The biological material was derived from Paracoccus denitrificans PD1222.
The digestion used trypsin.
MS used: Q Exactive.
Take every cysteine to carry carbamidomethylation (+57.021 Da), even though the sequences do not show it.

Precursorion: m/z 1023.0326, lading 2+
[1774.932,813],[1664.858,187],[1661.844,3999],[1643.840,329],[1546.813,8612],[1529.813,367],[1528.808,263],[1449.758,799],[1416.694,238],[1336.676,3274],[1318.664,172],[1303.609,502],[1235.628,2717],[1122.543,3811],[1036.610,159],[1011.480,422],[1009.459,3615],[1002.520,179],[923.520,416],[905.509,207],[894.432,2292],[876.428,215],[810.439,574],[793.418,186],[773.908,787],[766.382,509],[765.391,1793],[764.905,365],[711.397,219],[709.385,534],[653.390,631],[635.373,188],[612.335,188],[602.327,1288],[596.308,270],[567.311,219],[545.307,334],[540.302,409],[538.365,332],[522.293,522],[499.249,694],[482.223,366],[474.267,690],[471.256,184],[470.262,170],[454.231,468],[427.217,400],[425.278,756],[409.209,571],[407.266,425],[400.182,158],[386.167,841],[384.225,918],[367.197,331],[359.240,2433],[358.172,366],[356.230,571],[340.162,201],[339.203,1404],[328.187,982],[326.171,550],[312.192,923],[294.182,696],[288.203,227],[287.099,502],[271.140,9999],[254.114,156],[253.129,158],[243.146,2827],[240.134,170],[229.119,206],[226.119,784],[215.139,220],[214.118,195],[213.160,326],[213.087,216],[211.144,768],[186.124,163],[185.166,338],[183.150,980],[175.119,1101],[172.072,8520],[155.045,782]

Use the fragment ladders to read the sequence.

The precursor m/z of 1023.0326 at charge 2+ translates to a neutral mass of 2044.051 Da.

y-ion ladder, read starting at the C-terminus, from H2O plus a proton (19.018):
y1 175.119: +156.101 = R
y2 288.203: +113.084 = L/I
y3 359.240: +71.037 = A
y4 474.267: +115.027 = D
y5 545.307: +71.040 = A
y6 602.327: +57.020 = G
y7 765.391: +163.064 = Y
y8 894.432: +129.041 = E
y9 1009.459: +115.027 = D
y10 1122.543: +113.084 = L/I
y11 1235.628: +113.085 = L/I
y12 1336.676: +101.048 = T
y13 1449.758: +113.082 = L/I
y14 1546.813: +97.055 = P
y15 1661.844: +115.031 = D
y16 1774.932: +113.088 = L/I
Gap between the last y ion and the whole peptide (MH+): 270.13 = possibly N + R

b ions in order from the N-terminus, measured from a proton (1.007):
b2 172.072: +171.065 = possibly G + N
b3 271.140: +99.068 = V
b4 384.225: +113.085 = L/I
b5 499.249: +115.024 = D
b6 596.308: +97.059 = P
b7 709.385: +113.077 = L/I
b8 810.439: +101.054 = T
b9 923.520: +113.081 = L/I
b10 1036.610: +113.090 = L/I

Partial sequence: {171.065}VLDPLTLLDEYGADALR. I and L are not distinguished.

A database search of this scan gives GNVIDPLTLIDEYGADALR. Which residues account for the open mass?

Gap 171.065 -> GN (171.064)
The peptide's calculated mass is 2044.048 Da.

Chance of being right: 99%
Fragment matches: b3 (271.140); y14 (1546.813); b2 (172.072); y15 (1661.844); y10 (1122.543); y9 (1009.459); y12 (1336.676); a3 (243.146); y11 (1235.628); y3 (359.240); y8 (894.432); y7 (765.391); y6 (602.327); y1 (175.119); internal VID (328.187); internal PL-CO (183.150); internal PLT (312.192); b4 (384.225); y16 (1774.932); y13 (1449.758); y14 2+ (773.908); b2-NH3 (155.045); internal PL (211.144); internal PLTL (425.278); internal PLT-H2O (294.182); b5 (499.249); y4 (474.267); internal PLTLID (653.390); b8 (810.439); a4 (356.230); internal IDP (326.171); b7 (709.385); b9 (923.520); internal DPLT (427.217); y14-H2O M+1 (1529.813); b5-NH3 (482.223); y14-H2O 2+ (764.905); internal VI-CO (185.166); y5 (545.307); b4-NH3 (367.197); y15-H2O (1643.840); internal VI (213.160); b6 (596.308); y14-H2O (1528.808); y2 (288.203); internal LT (215.139); internal DP (213.087); y8-H2O (876.428); b9-H2O (905.509); internal ID (229.119); internal NV (214.118); a5 (471.256); y12-H2O (1318.664); internal NV-CO (186.124); b10 (1036.610); b3-H2O (253.129); b3-NH3 (254.114)
Another precursor seems to contribute: GVLEAVAAVNGEIAENLIGEDATEQVAIDR, charge 3, m/z 1022.86; its peaks: b5 (470.262); y9 (1002.520); y12 (1303.609); y13 (1416.694)